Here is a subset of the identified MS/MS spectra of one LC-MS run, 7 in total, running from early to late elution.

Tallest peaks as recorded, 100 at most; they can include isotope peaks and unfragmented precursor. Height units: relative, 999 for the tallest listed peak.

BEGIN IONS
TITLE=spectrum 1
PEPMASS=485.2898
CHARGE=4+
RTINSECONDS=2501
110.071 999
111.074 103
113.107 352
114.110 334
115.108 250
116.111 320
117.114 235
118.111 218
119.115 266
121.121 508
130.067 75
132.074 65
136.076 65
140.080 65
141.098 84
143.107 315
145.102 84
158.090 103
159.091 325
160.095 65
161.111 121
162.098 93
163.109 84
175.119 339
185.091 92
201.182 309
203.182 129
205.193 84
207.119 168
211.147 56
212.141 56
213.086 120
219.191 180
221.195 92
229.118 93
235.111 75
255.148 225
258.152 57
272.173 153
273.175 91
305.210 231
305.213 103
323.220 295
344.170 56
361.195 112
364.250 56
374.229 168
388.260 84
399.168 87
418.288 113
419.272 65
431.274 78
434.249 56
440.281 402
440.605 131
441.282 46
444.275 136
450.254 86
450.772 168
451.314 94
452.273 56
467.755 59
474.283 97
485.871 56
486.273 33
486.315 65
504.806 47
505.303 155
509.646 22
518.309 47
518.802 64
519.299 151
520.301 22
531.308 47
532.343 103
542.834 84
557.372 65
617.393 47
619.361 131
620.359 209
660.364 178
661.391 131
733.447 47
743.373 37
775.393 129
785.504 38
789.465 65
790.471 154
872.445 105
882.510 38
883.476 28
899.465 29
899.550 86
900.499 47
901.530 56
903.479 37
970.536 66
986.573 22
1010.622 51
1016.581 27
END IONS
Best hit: [iTRAQ8plex]-RLPNNHIGISFIPR
Posterior probability: 0.99
Modified residues: an iTRAQ 8-plex tag on the N-terminus
Precursor mass error: +1.8 ppm
Matched intensity: 40%
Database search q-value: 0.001
Taxon: Homo sapiens
Order taken from the database: R1-N4, G8-I9, S10-I12
Marked peaks:
ion	m/z
y1	175.119
y2	272.173
y5	619.361
y7	789.465
b4	785.504
b5	899.550
b6^2	518.802
b9^3	440.605
b13^2	882.510
y1-17	158.090
y2-17	255.148
y4-17^2	258.152
b2-17	557.372
immonium H	110.071
whole tag	305.213
reporter	113.107
reporter	114.110
reporter	115.108
reporter	116.111
reporter	117.114
reporter	118.111
reporter	119.115
reporter	121.121
immonium H 13C	111.074

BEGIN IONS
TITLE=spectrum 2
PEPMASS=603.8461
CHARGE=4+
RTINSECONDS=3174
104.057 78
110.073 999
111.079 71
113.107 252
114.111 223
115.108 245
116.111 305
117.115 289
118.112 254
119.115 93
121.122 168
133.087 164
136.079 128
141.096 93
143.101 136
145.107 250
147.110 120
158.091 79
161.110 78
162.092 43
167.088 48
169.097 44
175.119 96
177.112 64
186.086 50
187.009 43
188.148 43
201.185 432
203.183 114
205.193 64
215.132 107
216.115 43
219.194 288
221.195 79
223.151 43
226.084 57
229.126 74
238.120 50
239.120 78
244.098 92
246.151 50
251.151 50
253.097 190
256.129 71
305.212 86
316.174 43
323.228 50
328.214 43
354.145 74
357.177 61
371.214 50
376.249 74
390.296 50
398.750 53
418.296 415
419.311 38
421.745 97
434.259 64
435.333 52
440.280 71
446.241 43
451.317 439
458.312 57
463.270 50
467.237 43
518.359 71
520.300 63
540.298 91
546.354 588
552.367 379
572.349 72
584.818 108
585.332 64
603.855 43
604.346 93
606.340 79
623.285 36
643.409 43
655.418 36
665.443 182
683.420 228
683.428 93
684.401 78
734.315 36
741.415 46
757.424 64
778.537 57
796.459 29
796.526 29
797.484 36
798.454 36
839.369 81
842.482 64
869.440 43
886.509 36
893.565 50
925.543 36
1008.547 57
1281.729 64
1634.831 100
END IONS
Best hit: [iTRAQ8plex]-LQHLENELTHDIITK[iTRAQ8plex]
Posterior probability: 0.99
Modified residues: an iTRAQ 8-plex tag on the N-terminus and an iTRAQ 8-plex tag on K15
Precursor mass error: -3.3 ppm
Matched intensity: 53%
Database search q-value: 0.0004
Taxon: Homo sapiens
Order taken from the database: T9-H10
Marked peaks:
ion	m/z
y1	451.317
y2	552.367
y3	665.443
y4	778.537
y5	893.565
b1	418.296
b2	546.354
b3	683.420
b4^2	398.750
b5	925.543
b5^2	463.270
b6^2	520.300
b7^2	584.818
b8	1281.729
b11	1634.831
a1	390.296
a2	518.359
a3	655.418
int(HL)	251.151
int(THD)	354.145
int(LEN)	357.177
immonium H	110.073
whole tag	305.212
reporter	113.107
reporter	114.111
reporter	115.108
reporter	116.111
reporter	117.115
reporter	118.112
reporter	119.115
reporter	121.122

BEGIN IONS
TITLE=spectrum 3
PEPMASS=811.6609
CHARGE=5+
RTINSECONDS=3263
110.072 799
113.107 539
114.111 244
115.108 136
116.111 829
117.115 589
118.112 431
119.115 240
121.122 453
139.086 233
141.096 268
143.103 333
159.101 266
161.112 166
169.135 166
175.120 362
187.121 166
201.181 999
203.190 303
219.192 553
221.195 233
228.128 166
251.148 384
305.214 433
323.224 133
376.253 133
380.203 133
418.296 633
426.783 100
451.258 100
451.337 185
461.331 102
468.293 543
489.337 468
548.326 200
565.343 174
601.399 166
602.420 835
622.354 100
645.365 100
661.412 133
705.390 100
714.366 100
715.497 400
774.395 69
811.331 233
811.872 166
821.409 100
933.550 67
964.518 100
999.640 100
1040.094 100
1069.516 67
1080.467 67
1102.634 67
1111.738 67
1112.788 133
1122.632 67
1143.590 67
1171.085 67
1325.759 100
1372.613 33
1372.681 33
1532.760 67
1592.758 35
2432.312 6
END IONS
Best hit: [iTRAQ8plex]-IAILHENFTTVK[iTRAQ8plex]PEDAYEDFIVK[iTRAQ8plex]PPVR
Posterior probability: 0.90
Modified residues: an iTRAQ 8-plex tag on the N-terminus, an iTRAQ 8-plex tag on K12 and an iTRAQ 8-plex tag on K23
Precursor mass error: -0.6 ppm
Matched intensity: 54%
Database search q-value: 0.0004
Taxon: Homo sapiens
Order taken from the database: E6-N7, F8-K23, P24-V26
Marked peaks:
ion	m/z
y1	175.120
y4	468.293
b1	418.296
b2	489.337
b3	602.420
b4	715.497
b5^2	426.783
b7^2	548.326
y4-17	451.258
b9-18	1325.759
a2	461.331
immonium H	110.072
whole tag	305.214
reporter	113.107
reporter	114.111
reporter	115.108
reporter	116.111
reporter	117.115
reporter	118.112
reporter	119.115
reporter	121.122

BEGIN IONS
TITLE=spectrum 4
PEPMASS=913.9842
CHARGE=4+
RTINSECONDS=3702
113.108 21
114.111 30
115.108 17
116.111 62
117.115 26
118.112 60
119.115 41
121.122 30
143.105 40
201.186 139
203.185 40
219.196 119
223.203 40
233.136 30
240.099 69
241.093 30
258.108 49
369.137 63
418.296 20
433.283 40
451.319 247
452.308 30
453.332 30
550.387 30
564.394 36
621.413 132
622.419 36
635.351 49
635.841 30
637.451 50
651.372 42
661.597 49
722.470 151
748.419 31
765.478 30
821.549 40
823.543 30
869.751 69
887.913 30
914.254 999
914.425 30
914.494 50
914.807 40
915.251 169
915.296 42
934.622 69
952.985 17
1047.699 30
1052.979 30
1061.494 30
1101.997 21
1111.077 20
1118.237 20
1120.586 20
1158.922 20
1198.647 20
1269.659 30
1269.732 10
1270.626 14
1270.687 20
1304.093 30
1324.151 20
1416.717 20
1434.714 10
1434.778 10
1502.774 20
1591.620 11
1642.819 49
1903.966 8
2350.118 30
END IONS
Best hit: [iTRAQ8plex]-QFAPIHAEAPEFMEMSVEQEILVTGIK[iTRAQ8plex]
Posterior probability: 0.90
Modified residues: an iTRAQ 8-plex tag on the N-terminus and an iTRAQ 8-plex tag on K27
Precursor mass error: -1.8 ppm
Matched intensity: 31%
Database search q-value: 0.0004
Taxon: Homo sapiens
Order taken from the database: Q1-A3, I5-E8, P10-F12, M13-E20
Marked peaks:
ion	m/z
y1	451.319
y2	564.394
y3	621.413
y4	722.470
y5	821.549
y6	934.622
y7	1047.699
b3	651.372
b4	748.419
b8	1198.647
b9^2	635.351
b12	1642.819
b22^2	1416.717
reporter	113.108
reporter	114.111
reporter	115.108
reporter	116.111
reporter	117.115
reporter	118.112
reporter	119.115
reporter	121.122
y3 13C	622.419

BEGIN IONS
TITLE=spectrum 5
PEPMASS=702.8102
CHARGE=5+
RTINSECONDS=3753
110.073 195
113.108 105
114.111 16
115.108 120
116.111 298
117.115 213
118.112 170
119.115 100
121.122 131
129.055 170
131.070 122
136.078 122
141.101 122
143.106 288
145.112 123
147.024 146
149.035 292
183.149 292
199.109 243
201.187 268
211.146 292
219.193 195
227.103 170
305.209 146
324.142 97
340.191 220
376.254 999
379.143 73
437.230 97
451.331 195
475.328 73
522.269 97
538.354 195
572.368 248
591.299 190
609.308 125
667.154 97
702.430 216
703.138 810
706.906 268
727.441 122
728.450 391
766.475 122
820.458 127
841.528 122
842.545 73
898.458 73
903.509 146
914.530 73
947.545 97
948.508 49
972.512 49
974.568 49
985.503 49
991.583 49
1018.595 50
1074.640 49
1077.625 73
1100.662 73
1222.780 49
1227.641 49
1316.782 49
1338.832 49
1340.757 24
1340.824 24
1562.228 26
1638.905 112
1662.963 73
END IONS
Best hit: [iTRAQ8plex]-APVVGILVLDGHSVPLPEPLEVAHDLSK[iTRAQ8plex]
Posterior probability: 0.90
Modified residues: an iTRAQ 8-plex tag on the N-terminus and an iTRAQ 8-plex tag on K28
Precursor mass error: +0.8 ppm
Matched intensity: 37%
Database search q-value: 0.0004
Taxon: Homo sapiens
Order taken from the database: P2-V3, V4-G5, I6-G11, H12-L16, P17-E18, P19-V22, D25-L26, S27-K28
Marked peaks:
ion	m/z
y2	538.354
y4	766.475
y5	903.509
y6	974.568
y10^2	706.906
y12	1638.905
b1	376.254
b3	572.368
b5	728.450
b11	1338.832
b26^3	991.583
immonium H	110.073
reporter	113.108
reporter	114.111
reporter	115.108
reporter	116.111
reporter	117.115
reporter	118.112
reporter	119.115
reporter	121.122

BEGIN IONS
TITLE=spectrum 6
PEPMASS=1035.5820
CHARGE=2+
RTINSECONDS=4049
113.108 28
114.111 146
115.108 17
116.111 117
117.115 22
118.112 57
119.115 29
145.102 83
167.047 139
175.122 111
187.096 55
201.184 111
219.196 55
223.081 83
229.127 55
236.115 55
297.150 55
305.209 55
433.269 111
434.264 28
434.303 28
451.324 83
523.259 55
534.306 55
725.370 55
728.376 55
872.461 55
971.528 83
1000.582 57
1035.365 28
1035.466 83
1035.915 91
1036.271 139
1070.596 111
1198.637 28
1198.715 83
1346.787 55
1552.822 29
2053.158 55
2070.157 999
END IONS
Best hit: [iTRAQ8plex]-QEYFVVAATLQDIIR
Posterior probability: 0.90
Modified residues: an iTRAQ 8-plex tag on the N-terminus
Precursor mass error: +1.5 ppm
Matched intensity: 57%
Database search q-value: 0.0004
Order taken from the database: E2-Y3, A7-I14
Marked peaks:
ion	m/z
y1	175.122
y9	1000.582
y11	1198.715
b1	433.269
b3	725.370
b4	872.461
b5	971.528
b6	1070.596
parent	2070.157
reporter	113.108
reporter	114.111
reporter	115.108
reporter	116.111
reporter	117.115
reporter	118.112
reporter	119.115

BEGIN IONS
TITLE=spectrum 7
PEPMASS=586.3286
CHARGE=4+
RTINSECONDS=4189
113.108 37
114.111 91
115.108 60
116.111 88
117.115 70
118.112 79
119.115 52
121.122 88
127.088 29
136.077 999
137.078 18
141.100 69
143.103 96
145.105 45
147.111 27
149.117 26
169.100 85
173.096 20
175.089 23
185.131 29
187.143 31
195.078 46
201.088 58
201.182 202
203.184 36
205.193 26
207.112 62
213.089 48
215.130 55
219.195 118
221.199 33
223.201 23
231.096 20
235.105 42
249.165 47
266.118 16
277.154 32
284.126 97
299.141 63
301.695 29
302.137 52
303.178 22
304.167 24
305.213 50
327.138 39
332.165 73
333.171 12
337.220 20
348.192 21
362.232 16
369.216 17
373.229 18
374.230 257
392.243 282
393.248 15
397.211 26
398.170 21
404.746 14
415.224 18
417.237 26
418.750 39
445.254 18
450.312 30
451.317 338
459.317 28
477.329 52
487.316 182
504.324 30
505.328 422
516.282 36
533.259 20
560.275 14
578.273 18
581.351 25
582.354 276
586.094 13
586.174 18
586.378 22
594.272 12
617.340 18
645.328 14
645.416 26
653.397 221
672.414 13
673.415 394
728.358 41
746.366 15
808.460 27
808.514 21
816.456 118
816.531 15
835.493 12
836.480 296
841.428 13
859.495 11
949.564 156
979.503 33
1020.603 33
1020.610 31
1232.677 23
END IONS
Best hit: [iTRAQ8plex]-SIPAYLAETLYYAMK[iTRAQ8plex]
Posterior probability: 0.99
Modified residues: an iTRAQ 8-plex tag on the N-terminus and an iTRAQ 8-plex tag on K15
Precursor mass error: -0.0 ppm
Matched intensity: 66%
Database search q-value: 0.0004
Taxon: Homo sapiens
Order taken from the database: P3-A4, E8-Y11
Marked peaks:
ion	m/z
y1	451.317
y2	582.354
y3	653.397
y4	816.456
b1	392.243
b2	505.328
b4	673.415
b5	836.480
b6	949.564
b7	1020.603
b2-18	487.316
b9-18	1232.677
a2	477.329
int(AE)	201.088
int(AY-28)	207.112
int(ET-18)	213.089
int(ET)	231.096
int(AY)	235.105
int(YL)	277.154
int(AYL)	348.192
int(YYA)	398.170
int(PAYLA)	516.282
immonium Y	136.077
whole tag	305.213
reporter	113.108
reporter	114.111
reporter	115.108
reporter	116.111
reporter	117.115
reporter	118.112
reporter	119.115
reporter	121.122
immonium Y 13C	137.078
b1 13C	393.248

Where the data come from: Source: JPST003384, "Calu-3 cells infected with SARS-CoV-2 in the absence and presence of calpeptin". The sample is from Homo sapiens. The study examines how the proteome of the human lung adenocarcinoma cell line Calu-3 changes on SARS-CoV-2 infection. Infection was done with and without calpeptin, a cysteine protease inhibitor that acts on the viral protease Mpro and on host cathepsin L and calpain. Each sample was fractionated, apparently by cation exchange, and the fractions were analysed by LC-MS/MS. Cell lysate proteins digested and fractionated (apparently cation exchange, CEX fractions); 85 min LC gradient on a TripleTOF 5600. Sample details: strain: Calu-3; material: cells. The protease here was trypsin. Source instrument: TripleTOF 5600.